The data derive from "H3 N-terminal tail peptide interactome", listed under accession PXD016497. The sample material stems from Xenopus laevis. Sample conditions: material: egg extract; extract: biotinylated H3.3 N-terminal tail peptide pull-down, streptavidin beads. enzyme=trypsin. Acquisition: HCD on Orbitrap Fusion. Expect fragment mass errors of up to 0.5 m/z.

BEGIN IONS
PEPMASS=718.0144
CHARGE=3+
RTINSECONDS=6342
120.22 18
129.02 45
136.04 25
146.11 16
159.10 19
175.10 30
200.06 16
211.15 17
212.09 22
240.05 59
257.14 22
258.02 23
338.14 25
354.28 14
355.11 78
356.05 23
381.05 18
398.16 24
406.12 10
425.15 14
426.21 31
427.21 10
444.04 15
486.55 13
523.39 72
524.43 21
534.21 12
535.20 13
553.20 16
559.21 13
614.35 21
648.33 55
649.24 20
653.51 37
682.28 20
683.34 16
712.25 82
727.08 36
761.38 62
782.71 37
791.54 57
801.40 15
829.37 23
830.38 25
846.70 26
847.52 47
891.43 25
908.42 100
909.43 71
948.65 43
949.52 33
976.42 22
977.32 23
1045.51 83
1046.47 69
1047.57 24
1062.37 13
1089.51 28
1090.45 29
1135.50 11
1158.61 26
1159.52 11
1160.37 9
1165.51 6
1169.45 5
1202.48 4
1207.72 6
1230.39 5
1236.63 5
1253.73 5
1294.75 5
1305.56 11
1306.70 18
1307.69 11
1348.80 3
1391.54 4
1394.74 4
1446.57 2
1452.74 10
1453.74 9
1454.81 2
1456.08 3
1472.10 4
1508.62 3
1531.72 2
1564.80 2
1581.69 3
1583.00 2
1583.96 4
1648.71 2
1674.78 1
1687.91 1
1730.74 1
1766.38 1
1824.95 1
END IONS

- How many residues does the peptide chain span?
  17 amino acid residues.

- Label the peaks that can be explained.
  175.10 y(1) +R, 534.21 y(4) +MVE, 648.33 y(5) +N, 761.38 y(6) +I, 908.42 y(7) +F, 1045.51 y(8) +H, 523.39 y(8)++, 1158.61 y(9) +L, 1305.56 y(10) +F, 653.51 y(10)++, 1452.74 y(11) +F, 727.08 y(11)++, 1581.69 y(12) +E, 791.54 y(12)++, 948.65 y(15)++ +DAQ, 257.14 b(2) +QQ, 129.02 b(2)++, 1391.54 b(11), 240.05 b(2)-NH3, 355.11 b(3)-NH3, 425.15 b(4)-H2O, 553.20 b(5)-H2O, 682.28 b(6)-H2O, 829.37 b(7)-H2O, 830.38 b(7)-NH3, 976.42 b(8)-H2O, 1089.51 b(9)-H2O, 1090.45 b(9)-NH3, 891.43 y(7)-NH3 or y(14)++, 712.25 p-H2O+++, 356.05 b(3)-NH3 13C, 649.24 y(5) 13C, 909.43 y(7) 13C, 1046.47 y(8) 13C, 1159.52 y(9) 13C, 1453.74 y(11) 13C

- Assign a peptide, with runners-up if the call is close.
  QQDAQEFFLHFINMVER
Certainty: 0.99

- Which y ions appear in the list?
  y1, y4, y5, y6, y7, y8, y9, y10, y11, y12 and y15.

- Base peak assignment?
  The ion y(7) accounts for m/z 908.42: the last 7 residues (FINMVER), charge 1+.